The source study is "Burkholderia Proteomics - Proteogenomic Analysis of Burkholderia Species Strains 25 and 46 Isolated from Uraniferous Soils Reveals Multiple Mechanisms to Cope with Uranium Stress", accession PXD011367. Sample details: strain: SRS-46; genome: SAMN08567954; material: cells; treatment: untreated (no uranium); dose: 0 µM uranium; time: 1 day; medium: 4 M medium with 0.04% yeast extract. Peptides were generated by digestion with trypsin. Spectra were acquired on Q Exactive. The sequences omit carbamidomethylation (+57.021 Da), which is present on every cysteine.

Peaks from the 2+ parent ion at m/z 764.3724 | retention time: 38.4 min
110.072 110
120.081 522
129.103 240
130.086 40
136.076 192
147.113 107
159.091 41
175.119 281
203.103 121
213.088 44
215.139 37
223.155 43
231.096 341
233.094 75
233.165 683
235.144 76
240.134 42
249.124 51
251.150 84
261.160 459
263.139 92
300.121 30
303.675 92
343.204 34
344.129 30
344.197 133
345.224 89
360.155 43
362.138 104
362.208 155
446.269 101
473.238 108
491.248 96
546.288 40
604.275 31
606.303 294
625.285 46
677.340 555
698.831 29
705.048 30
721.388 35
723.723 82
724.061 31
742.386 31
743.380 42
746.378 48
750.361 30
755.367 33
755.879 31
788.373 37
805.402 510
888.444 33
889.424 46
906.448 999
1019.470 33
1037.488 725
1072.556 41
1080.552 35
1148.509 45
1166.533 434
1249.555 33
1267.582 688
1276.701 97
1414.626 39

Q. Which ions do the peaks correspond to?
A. {"175.119": "y1 +R", "345.224": "y3 +GL", "446.269": "y4 +T", "606.303": "y5 +C", "677.340": "y6 +A", "805.402": "y7 +Q", "906.448": "y8 +T", "1037.488": "y9 +M", "1166.533": "y10 +E", "1267.582": "y11 +T", "261.160": "b2 +LF", "362.208": "b3 +T", "491.248": "b4 +E", "788.373": "y7-NH3", "888.444": "y8-H2O", "889.424": "y8-NH3", "1019.470": "y9-H2O", "1148.509": "y10-H2O", "625.285": "y11-H2O^2", "344.197": "b3-H2O", "473.238": "b4-H2O", "604.275": "b5-H2O", "233.165": "a2", "755.367": "parent-H2O^2", "203.103": "internal TE-CO", "213.088": "internal TE-H2O", "231.096": "internal TE", "233.094": "internal MT", "249.124": "internal FT", "344.129": "internal TEM-H2O", "362.138": "internal TEM", "120.081": "immonium F"}

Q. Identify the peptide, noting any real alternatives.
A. LFTEMTQACTGLR (99%)